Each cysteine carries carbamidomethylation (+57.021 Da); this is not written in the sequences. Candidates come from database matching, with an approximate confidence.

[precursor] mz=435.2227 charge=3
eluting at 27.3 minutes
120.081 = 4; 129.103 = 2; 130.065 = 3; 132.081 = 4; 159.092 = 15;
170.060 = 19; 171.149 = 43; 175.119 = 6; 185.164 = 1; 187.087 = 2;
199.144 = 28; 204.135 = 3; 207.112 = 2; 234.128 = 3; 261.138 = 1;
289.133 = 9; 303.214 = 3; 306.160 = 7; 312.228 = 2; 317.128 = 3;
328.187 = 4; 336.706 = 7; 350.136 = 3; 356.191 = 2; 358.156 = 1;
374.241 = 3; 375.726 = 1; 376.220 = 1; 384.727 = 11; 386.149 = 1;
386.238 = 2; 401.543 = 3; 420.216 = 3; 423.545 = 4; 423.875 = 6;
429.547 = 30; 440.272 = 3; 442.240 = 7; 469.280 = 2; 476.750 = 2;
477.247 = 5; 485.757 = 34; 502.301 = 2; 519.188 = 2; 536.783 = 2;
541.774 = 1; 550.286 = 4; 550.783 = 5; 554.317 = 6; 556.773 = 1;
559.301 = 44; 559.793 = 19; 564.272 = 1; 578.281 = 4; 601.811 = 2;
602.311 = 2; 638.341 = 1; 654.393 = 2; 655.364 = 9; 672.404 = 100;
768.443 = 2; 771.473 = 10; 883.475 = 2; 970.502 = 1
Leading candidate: WFSDLTNHKR
Estimated probability: 99%
Mods: none
Molecular formula: C59H86N18O16
Monoisotopic mass: 1302.6469 Da
Precursor error: -0.5 ppm
Matched intensity: 32%
Neutral mass: 1302.646 Da
Order not shown by the fragments: W1-F2
Matched peaks: 120.081: Imm-F | 159.092: Imm-W | 175.119: y1+ | 303.214: y2+ | 306.160: a2+ | 328.187: y5++ | 350.136: internal-FSD | 375.726: y6-H2O++ | 384.727: y6++ | 429.547: prec-NH3+++ | 440.272: y3+ | 442.240: y7++ | 476.750: y8-H2O++ | 477.247: y8-NH3++ | 485.757: y8++ | 550.286: y9-H2O++ | 550.783: y9-NH3++ | 554.317: y4+ | 638.341: y5-NH3+ | 655.364: y5+ | 768.443: y6+ | 883.475: y7+ | 970.502: y8+

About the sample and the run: Sample conditions: run type: standard. Fragmented by HCD. Source: synthetic peptides.